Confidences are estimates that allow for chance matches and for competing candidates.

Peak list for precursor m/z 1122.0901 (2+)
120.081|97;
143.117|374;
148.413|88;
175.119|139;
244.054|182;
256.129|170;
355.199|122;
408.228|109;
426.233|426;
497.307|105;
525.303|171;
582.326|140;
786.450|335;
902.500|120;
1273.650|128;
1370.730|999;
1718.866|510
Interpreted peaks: 1370.730 (y13+) | 1718.866 (y16+) | 426.233 (b4+) | 143.117 (a1+) | 786.450 (y7+) | 525.303 (b5+) | 256.129 (internal-PSA) | 582.326 (b6+) | 175.119 (y1+) | 355.199 (b3+) | 408.228 (b4-H2O+) | 497.307 (a5+)
Sequence: [Carbamidomethyl]-IPSAVGYQPTLASDLGALQER
Confidence in the match: weak
Neutral mass: 2242.166 Da

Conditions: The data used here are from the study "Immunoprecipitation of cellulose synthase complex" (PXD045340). Organism: Arabidopsis thaliana. Sample conditions: material: seedlings; genotype: expressing LTi6b-GFP; treatment: control bait LTi6b-GFP; time: 10 days old; extract: GFP-Trap immunoprecipitation, on-bead trypsin digest. The peptides come from proteins digested with trypsin. For these measurements the instrument was Q Exactive and fragmentation was done by HCD.